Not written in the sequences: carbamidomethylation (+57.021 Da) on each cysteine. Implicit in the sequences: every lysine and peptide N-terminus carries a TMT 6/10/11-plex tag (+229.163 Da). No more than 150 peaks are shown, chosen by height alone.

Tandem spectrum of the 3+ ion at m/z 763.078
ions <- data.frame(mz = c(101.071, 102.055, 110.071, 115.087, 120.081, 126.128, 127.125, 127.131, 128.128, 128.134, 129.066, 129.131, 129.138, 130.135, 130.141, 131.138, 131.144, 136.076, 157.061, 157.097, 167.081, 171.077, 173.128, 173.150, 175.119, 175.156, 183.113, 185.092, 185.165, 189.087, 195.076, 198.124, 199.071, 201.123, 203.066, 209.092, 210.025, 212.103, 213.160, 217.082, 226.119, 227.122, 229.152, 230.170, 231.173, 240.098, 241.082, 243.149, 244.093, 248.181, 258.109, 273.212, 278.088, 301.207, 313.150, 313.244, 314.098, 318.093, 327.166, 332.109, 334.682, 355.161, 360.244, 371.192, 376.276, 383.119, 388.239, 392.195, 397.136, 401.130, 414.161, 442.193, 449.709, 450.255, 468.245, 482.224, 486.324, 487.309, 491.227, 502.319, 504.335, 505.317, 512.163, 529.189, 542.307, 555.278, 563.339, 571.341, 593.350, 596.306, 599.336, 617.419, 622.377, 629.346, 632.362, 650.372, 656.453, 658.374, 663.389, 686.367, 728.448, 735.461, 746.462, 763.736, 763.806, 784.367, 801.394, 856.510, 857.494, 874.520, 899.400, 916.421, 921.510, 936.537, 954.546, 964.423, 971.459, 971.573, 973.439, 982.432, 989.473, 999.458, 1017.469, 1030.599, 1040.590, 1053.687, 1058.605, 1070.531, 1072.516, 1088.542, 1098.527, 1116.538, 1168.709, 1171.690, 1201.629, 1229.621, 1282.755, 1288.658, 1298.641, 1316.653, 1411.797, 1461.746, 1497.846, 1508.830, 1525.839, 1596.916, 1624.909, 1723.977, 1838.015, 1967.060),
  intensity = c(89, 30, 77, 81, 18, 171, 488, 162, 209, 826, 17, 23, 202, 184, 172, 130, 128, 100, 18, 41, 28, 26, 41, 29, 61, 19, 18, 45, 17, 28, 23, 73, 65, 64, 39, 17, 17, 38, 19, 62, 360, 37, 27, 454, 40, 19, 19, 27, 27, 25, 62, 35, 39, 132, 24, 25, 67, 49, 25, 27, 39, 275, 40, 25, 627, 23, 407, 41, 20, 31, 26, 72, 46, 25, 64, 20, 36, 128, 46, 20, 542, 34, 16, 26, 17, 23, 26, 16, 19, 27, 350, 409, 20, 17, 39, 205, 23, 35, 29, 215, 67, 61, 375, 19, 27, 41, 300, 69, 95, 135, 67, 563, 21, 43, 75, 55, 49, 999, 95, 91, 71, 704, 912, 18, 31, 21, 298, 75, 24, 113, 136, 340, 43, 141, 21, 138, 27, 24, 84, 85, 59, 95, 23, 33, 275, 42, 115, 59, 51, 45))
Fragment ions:
101.071,imm Q
102.055,imm E
126.128,reporter
127.125,reporter
127.131,reporter
128.128,reporter
128.134,reporter
129.131,reporter
129.138,reporter
130.135,reporter
130.141,reporter
131.138,reporter
131.144,reporter
157.097,SP-CO internal
167.081,SP-H2O internal
173.128,TV-CO internal
183.113,TV-H2O internal
185.092,SP internal
185.165,VL-CO internal
189.087,DT-CO internal
198.124,PQ-CO internal
199.071,DT-H2O internal
201.123,TV internal
203.066,SD internal
212.103,PN internal
213.160,VL internal
217.082,DT internal
226.119,PQ internal
227.122,PQ internal M+1
230.170,tag ion
231.173,tag ion M+1
240.098,QE-H2O internal
258.109,QE internal
273.212,a1+
301.207,b1+
313.150,SPQ internal
314.098,DDT-H2O internal
318.093,SDD internal
332.109,DDT internal
355.161,PQE internal
360.244,a2+
371.192,QEL internal
376.276,y1+
388.239,b2+
414.161,PNSD internal
442.193,SPQE internal
468.245,PQEL internal
486.324,y2-H2O+
487.309,y2-NH3+
504.335,y2+
529.189,PNSDD internal
571.341,a4+
596.306,PQELQ internal
599.336,b4+
617.419,y3+
658.374,a5+
686.367,b5+
728.448,y4-H2O+
746.462,y4+
784.367,b6-NH3+
801.394,b6+
856.510,y5-H2O+
857.494,y5-NH3+
874.520,y5+
899.400,b7-NH3+
916.421,b7+
954.546,y6-NH3+
971.573,y6+
989.473,a8+
999.458,b8-H2O+
1017.469,b8+
1040.590,y7-H2O+
1058.605,y7+
1088.542,a9+
1098.527,b9-H2O+
1116.538,b9+
1171.690,y8+
1201.629,a10+
1229.621,b10+
1288.658,a11+
1298.641,b11-H2O+
1316.653,b11+
Suggested sequence: ASPNSDDTVLSPQELQK [0.99]
PTMs: only the fixed ones
Cleavages seen: 15 of 16
Source protein: Armadillo repeat-containing X-linked protein 3 (ARMCX3, Q9UH62)
Residues: 109-125
Species: Homo sapiens
Residues the ladder does not order: P3-N4

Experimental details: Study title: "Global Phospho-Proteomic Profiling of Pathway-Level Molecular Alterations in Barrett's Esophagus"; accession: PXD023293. Biological source: Homo sapiens. Recorded for this sample: material: esophageal biopsy; multiplexed: Barrett's esophagus, paired adjacent normal and non-Barrett's control biopsies. Protein digestion was performed with trypsin. Instrument: Q Exactive HF-X. Peaks come from MaxQuant's processed lists, in which most multiply charged fragments are given as 1+.